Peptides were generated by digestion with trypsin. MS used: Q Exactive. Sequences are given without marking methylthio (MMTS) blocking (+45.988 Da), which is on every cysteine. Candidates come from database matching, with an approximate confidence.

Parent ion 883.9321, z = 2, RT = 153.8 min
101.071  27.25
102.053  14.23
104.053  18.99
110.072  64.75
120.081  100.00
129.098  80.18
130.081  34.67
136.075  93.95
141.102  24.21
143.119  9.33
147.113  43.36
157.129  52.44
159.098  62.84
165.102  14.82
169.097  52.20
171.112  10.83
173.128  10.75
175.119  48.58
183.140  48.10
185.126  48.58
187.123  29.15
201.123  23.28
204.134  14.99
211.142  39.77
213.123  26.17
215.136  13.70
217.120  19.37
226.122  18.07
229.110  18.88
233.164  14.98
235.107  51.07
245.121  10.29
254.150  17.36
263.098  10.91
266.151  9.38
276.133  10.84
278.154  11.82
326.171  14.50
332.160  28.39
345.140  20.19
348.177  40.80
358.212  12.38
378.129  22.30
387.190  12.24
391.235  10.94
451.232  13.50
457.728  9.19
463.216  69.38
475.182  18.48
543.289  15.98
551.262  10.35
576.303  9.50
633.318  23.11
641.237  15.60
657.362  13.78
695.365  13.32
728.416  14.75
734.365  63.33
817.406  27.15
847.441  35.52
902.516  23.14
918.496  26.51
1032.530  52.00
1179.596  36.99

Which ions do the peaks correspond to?
y1 +K = 147.113, y2 +G = 204.134, y5 +N[+0.9840]GS = 463.216, y6 +L = 576.303, y7 +G = 633.318, y8 +T = 734.365, y9 +I = 847.441, y10 +A = 918.496, y11 +N = 1032.530, y12 +F = 1179.596, y14^2 +PL = 695.365, b2 +DF = 263.098, b3 +D = 378.129, b4 +P = 475.182, y10-NH3^2 = 451.232, y16-H2O^2 = 817.406, a2 = 235.107, internal DPL = 326.171, internal PLF = 358.212, internal TGLN[+0.9840] = 387.190, internal PLFNA = 543.289, immonium F = 120.081

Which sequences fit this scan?
DFDPLFNAITGLN[+0.9840]GSGK - 90%

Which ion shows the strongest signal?
The ion immonium F gives the peak at m/z 120.081; it corresponds to the immonium ion of phenylalanine.

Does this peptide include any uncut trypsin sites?
No missed cleavages.